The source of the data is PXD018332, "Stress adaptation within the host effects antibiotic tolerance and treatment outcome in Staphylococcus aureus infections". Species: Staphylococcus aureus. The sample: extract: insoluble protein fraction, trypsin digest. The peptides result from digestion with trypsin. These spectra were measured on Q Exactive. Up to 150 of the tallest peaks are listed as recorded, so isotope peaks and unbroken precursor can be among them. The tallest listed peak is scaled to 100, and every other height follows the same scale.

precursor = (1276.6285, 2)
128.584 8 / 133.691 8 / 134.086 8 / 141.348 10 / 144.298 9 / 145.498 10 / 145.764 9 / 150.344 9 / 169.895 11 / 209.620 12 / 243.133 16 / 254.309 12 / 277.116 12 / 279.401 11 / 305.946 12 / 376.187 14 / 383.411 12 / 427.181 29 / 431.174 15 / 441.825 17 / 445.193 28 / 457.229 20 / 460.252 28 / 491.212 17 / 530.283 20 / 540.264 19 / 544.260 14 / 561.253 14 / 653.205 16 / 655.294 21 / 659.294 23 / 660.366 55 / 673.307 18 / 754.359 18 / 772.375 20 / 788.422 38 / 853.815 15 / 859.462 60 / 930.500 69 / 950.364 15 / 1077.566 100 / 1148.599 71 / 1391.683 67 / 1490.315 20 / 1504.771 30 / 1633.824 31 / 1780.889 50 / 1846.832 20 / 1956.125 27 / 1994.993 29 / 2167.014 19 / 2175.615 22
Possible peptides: {"ELSDIDVFELNEAFAAQSLAVDR": 0.99}
Mods: none | Chemical formula: C112H174N28O40 | Backbone bonds with an ion: 15 of 22 | Precursor neutral mass: 2551.242 Da
Marked peaks:
460.252: y4
660.366: y6
788.422: y7
859.462: y8
930.500: y9
1077.566: y10
1148.599: y11
1391.683: y13
1504.771: y14
1633.824: y15
1780.889: y16
1994.993: y18
243.133: b2
445.193: b4
673.307: b6
772.375: b7
427.181: b4-H2O
540.264: b5-H2O
655.294: b6-H2O
754.359: b7-H2O
277.116: internal FE
376.187: internal VFE
431.174: internal SDID
491.212: internal DVFE